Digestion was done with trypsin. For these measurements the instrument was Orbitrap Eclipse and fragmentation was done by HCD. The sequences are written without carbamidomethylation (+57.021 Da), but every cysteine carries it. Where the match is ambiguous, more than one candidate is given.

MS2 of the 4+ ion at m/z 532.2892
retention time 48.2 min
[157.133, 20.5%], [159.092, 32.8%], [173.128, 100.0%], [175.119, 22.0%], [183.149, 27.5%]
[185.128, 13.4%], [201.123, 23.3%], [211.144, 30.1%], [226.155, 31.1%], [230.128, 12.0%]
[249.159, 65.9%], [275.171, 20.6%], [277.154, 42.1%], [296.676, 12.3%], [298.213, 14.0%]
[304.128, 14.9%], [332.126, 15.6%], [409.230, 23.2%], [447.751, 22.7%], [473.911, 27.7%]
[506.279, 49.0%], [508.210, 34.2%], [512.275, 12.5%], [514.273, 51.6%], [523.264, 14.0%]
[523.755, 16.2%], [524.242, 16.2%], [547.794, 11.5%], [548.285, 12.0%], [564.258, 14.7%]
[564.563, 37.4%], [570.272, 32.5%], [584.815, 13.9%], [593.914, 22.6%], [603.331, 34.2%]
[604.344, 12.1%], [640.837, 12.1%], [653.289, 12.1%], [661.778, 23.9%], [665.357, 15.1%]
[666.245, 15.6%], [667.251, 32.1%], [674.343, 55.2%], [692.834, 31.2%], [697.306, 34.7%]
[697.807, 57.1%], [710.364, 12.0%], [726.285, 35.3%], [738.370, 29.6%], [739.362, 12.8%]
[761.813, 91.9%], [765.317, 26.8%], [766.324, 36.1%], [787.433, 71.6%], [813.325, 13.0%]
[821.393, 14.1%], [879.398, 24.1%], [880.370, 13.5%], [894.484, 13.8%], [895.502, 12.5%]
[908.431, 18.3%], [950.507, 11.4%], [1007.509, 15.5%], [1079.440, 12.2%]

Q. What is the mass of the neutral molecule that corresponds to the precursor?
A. Computed: 2125.128 Da. Method: (m/z − 1.00728) × 4.

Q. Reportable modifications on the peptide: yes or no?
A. No, none to report.

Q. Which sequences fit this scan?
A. LPETEPAPATPKPPPPPPHR
How sure: 0.99
Close rivals: none close

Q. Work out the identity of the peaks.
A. 506.28 = y4, 603.33 = y5, 570.27 = b5, 211.14 = b2, 738.37 = b7, 183.15 = a2, 409.23 = y3, 447.75 = y8^2, 175.12 = y1, 1007.51 = b10, 665.36 = b13^2, 894.48 = y8

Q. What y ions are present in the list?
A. y1, y3, y4, y5 and y8.

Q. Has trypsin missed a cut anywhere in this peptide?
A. Count: 0.